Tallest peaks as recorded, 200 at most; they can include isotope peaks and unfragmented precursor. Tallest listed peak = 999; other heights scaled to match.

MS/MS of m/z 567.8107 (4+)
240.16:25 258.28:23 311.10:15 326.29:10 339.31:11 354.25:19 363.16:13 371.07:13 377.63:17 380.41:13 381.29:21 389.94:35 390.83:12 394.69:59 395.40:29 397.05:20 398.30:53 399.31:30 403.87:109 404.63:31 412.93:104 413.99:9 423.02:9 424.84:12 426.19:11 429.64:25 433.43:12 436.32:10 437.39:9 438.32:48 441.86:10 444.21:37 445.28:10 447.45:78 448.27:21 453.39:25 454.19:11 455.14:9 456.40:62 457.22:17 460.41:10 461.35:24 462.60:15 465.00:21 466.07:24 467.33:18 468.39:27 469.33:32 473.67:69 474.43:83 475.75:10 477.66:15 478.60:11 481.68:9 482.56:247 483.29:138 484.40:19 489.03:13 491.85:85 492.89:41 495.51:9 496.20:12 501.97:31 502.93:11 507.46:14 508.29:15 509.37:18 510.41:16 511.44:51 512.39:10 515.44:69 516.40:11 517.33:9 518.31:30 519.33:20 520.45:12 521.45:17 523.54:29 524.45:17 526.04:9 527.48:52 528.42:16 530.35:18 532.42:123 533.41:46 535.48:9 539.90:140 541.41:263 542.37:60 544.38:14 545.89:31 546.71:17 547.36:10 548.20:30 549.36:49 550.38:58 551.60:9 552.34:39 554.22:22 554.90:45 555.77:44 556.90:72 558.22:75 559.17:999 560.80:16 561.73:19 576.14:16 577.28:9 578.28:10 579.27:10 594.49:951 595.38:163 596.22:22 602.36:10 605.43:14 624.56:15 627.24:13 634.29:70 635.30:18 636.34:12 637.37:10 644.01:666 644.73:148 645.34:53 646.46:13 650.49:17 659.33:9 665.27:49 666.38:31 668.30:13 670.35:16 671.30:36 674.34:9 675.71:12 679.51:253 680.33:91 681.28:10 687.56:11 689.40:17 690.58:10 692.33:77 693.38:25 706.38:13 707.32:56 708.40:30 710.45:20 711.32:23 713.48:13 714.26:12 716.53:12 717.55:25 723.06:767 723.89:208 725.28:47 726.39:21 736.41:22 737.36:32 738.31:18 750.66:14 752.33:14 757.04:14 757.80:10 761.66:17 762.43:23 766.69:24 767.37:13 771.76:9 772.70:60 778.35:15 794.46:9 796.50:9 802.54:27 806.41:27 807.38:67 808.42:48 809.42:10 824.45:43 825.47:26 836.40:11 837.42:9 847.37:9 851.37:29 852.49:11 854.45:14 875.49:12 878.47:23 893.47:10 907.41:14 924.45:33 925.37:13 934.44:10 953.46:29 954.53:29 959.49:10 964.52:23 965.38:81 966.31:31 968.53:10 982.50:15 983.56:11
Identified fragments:
258.28,b2+
412.93,b8++
461.35,y4+
482.56,y15+++
491.85,b10++
532.42,b11-H2O++
541.41,b11++
594.49,y12++
644.01,y13++
679.51,y14++
723.06,y15++
762.43,y7+
824.45,b8+
825.47,b8+ isotope
Top candidate: EKPVIGTVSAVGPGTLGEDGTRK
Estimated confidence: 99%
Elemental formula: C97H166N28O34; Calculated monoisotopic mass: 2267.2121 Da; Precursor mass error: +0.7 ppm; Backbone bonds with an ion: 7 of 22; Order not fixed by the main ion series: E1-K2, P3-V8, G12-L16, G17-D19, G20-K23

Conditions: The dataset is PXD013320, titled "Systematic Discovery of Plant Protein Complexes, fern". Sample: Ceratopteris richardii. Sample conditions: run type: fraction series; material: frond extract; extract: native extract, size exclusion chromatography. Proteolytic enzyme: trypsin. Acquired on Orbitrap Fusion. Low-resolution MS/MS; allow 0.5 m/z on fragment masses.